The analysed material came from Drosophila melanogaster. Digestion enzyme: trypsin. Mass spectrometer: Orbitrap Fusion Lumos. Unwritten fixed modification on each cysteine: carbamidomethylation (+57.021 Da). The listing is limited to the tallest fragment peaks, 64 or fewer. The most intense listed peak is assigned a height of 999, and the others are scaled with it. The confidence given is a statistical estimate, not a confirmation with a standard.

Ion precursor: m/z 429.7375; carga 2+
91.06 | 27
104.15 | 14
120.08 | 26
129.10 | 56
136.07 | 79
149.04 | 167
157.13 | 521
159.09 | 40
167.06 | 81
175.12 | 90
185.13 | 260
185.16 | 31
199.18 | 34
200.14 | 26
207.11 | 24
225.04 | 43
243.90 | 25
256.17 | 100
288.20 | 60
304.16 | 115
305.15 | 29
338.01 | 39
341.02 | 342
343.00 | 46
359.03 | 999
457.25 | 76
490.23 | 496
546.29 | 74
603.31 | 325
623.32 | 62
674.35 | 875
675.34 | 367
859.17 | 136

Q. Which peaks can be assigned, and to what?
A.
175.12	y1+
304.16	y2+
490.23	y4+
603.31	y5+
674.35	y6+
185.13	b2+
256.17	b3+
157.13	a2+

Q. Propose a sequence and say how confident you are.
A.
#1 ALALGEER (very high)

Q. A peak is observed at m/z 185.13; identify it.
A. The peak at m/z 185.13 is the ion b2+, which here means the first 2 residues (AL), charge 1+.

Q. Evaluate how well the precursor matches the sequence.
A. From the calculated m/z, 429.7376, an error of -0.3 ppm follows.